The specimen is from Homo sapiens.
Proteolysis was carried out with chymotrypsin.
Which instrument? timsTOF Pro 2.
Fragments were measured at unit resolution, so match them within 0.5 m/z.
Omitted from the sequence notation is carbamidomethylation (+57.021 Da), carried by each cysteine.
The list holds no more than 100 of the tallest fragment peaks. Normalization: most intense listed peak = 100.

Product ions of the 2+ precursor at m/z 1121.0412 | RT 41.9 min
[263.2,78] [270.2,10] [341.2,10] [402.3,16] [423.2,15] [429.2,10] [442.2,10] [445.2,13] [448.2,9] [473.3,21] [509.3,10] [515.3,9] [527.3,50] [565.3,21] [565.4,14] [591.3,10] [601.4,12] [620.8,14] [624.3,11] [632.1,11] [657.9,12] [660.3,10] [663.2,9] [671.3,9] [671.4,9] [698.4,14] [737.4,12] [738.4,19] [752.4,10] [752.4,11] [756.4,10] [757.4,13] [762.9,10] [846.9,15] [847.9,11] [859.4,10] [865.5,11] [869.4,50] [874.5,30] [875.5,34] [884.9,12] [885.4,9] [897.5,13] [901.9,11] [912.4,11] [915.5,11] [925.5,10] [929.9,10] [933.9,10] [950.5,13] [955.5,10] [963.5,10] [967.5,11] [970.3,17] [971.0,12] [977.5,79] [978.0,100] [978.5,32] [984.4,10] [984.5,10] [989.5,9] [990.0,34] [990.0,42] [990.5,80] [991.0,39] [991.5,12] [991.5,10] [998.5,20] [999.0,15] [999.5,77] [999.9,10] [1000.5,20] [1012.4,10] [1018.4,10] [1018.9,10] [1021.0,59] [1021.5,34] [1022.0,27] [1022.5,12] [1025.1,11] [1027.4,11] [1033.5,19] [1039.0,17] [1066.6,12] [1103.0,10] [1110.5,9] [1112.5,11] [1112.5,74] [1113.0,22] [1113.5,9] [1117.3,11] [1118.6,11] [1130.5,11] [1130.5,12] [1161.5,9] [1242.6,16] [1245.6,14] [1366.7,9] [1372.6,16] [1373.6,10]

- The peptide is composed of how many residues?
  Length: 20 residues.

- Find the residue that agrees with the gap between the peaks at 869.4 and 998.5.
  They sit 129.1 apart, and that matches glutamate (E) (residue mass 129.0).

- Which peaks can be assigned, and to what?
  - 263.2: y2 +PF
- 473.3: y4 +PI
- 999.5: y8
- 1372.6: y11 +EML
- 978.0: y17++
- 1021.0: y18++ +S
- 527.3: b6
- 756.4: b8 +DN
- 869.4: b9 +I
- 998.5: b10 +E
- 1242.6: b12 +ML
- 990.5: b18++
- 270.2: b3-H2O
- 509.3: b6-H2O
- 624.3: b7-H2O
- 738.4: b8-H2O
- 1373.6: y11 13C

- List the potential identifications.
  #1 VTSPAADNIEMLPHYEPIPF: confident

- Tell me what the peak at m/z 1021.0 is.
  The peak at m/z 1021.0 is the ion y18++, which here means the last 18 residues (SPAADNIEMLPHYEPIPF), charge 2+.

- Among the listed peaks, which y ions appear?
  y2, y4, y8, y11, y17 and y18.

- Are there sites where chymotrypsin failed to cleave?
  1: after Y15.